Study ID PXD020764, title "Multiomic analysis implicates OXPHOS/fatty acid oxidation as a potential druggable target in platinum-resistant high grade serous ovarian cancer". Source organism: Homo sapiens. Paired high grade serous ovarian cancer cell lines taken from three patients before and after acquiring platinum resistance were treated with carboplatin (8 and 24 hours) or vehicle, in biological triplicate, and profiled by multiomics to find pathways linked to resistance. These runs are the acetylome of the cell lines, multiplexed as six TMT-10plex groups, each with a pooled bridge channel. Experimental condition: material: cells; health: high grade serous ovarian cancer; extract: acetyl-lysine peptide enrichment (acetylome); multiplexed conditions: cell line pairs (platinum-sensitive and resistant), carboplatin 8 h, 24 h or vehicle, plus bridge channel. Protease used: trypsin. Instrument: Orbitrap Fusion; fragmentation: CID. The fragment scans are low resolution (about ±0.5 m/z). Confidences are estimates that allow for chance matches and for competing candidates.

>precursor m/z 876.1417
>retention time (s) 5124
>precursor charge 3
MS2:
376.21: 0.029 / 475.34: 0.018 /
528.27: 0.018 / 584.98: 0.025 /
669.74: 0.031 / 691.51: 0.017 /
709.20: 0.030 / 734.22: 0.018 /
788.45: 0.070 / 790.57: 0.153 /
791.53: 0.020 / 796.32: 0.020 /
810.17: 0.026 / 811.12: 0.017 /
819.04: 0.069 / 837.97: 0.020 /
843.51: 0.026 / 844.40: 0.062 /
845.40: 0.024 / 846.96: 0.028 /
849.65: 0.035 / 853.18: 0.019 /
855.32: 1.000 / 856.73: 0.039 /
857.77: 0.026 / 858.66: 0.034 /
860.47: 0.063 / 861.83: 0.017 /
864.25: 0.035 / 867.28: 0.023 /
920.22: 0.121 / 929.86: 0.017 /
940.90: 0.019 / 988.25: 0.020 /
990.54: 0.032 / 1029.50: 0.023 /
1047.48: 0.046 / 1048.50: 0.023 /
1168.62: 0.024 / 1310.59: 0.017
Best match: [TMT6plex]-SAPGAASAAAALK[Acetyl]QLGDSPAEDK[TMT6plex]
Assignment confidence: 90%
Not ruled out: -
Modified residues: a TMT 6/10/11-plex tag on the N-terminus, acetylation on K13 and a TMT 6/10/11-plex tag on K23 | Error: +0.7 ppm | Intensity explained: 26% | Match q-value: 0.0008 | Protein: Zinc finger protein 703 (ZNF703, Q9H7S9) | Taxon: Homo sapiens | Measured neutral mass: 2625.403 Da | Stretches of unproven order: S1-L12, K13-L15, D17-S18, P19-D22
Annotated peaks: b15++ = 790.57, b18++ = 920.22, y5 = 788.45, b16++ = 819.04, y8 = 1047.48, y7 = 990.54, y1 = 376.21, b12++ = 584.98, b12 = 1168.62, y8-H2O = 1029.50, y8 M+1 = 1048.50